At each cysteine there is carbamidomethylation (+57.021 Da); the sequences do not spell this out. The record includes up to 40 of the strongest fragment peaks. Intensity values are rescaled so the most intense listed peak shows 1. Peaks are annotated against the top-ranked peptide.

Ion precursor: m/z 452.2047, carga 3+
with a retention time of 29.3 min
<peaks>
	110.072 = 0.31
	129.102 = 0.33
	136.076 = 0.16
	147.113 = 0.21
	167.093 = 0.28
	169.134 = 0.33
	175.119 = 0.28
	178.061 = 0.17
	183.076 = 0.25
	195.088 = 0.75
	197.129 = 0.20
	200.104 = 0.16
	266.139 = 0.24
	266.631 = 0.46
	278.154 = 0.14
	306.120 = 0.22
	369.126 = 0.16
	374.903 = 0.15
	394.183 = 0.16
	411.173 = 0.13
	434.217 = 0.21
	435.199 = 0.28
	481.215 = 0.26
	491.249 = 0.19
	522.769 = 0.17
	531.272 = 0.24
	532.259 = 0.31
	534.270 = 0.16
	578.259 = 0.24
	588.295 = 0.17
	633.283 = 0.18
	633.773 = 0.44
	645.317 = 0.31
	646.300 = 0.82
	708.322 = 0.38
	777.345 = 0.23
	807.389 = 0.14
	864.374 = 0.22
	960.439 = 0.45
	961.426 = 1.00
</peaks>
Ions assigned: y1 +R 175.119 | y3 +MQ(+0.98) 435.199 | y4 +P 532.259 | y4++ 266.631 | y6 +GG 646.300 | y7 +M 777.345 | y8 +S 864.374 | y9 +P 961.426 | y9++ 481.215 | b2 +AQ 200.104 | b4 +GH 394.183 | b6 +PS 578.259 | y12-H2O++ 633.283 | y12-NH3++ 633.773 | b2-NH3 183.076 | int(GH-CO) 167.093 | int(GH) 195.088 | imm. H 110.072
Peptide matches: {"AQGHPSMGGPMQ(+0.98)R": "secure, 99%"}
Modifications: deamidation on Q12
Matched intensity: 58%
From protein: Single-stranded DNA-binding protein 4 (SSBP4, Q9BWG4)
Location: 187-199
Organism: Homo sapiens
Measured neutral mass: 1353.592 Da
Order not fixed by the main ion series: A1-Q2, G3-H4, M11-Q12

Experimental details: The sample derives from Homo sapiens. Peptides were produced with trypsin as the protease. Dissociation method: HCD.